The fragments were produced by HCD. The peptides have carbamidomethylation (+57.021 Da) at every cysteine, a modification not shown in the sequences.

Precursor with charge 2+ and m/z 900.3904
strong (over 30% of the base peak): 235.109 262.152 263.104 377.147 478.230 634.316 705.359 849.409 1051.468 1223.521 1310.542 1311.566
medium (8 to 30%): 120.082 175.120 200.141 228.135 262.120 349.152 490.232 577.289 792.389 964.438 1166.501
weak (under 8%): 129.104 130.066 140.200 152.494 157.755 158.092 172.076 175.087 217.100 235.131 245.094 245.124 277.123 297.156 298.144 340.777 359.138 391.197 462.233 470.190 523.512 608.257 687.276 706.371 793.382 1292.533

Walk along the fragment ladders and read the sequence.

The precursor at m/z 900.3904 with charge 2+ has a neutral mass of 1798.766 Da.

In the y series, reading runs from the C-terminus and begins at water plus a proton (19.018):
y1 175.120: +156.102 = R
y2 262.152: +87.032 = S
y3 391.197: +129.045 = E
y4 478.230: +87.033 = S
y5 577.289: +99.059 = V
y6 634.316: +57.027 = G
y7 705.359: +71.043 = A
y8 792.389: +87.030 = S
y9 849.409: +57.020 = G
y10 964.438: +115.029 = D
y11 1051.468: +87.030 = S
y12 1166.501: +115.033 = D
y13 1223.521: +57.020 = G
y14 1310.542: +87.021 = S
Remainder from the last y ion to MH+: 489.23 = a stretch that the mass alone does not identify

Take a proton (1.007) as the start and read the b series from the N-terminus:
b2 263.104: +262.097 = maybe D + F, or M + M; order not shown
b3 377.147: +114.043 = N
b4 490.232: +113.085 = L/I

Result: <gap 262.097>NLSGDSDGSAGVSESR, incomplete where a mass is shown. L stands for leucine or isoleucine, which have the same mass.

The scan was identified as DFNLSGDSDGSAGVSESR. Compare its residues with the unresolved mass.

DF weighs 262.095, for the gap of 262.097.
The whole peptide comes to 1798.761 Da, against 1798.766 measured.

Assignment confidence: firm
Annotated peaks: imm F at 120.08; y1-17 at 158.09; y1 at 175.12; int. NL-28 at 200.14; int. NL at 228.14; a2 at 235.11; b2-18 at 245.09; y2-17 at 245.12; int. FN at 262.12; y2 at 262.15; b2 at 263.10; a3 at 349.15; b3-18 at 359.14; b3 at 377.15; y3 at 391.20; y4 at 478.23; b4 at 490.23; y5 at 577.29; y6 at 634.32; y7 at 705.36; y8 at 792.39; y9 at 849.41; y10 at 964.44; y11 at 1051.47; y12 at 1166.50; y13 at 1223.52; y14-18 at 1292.53; y14 at 1310.54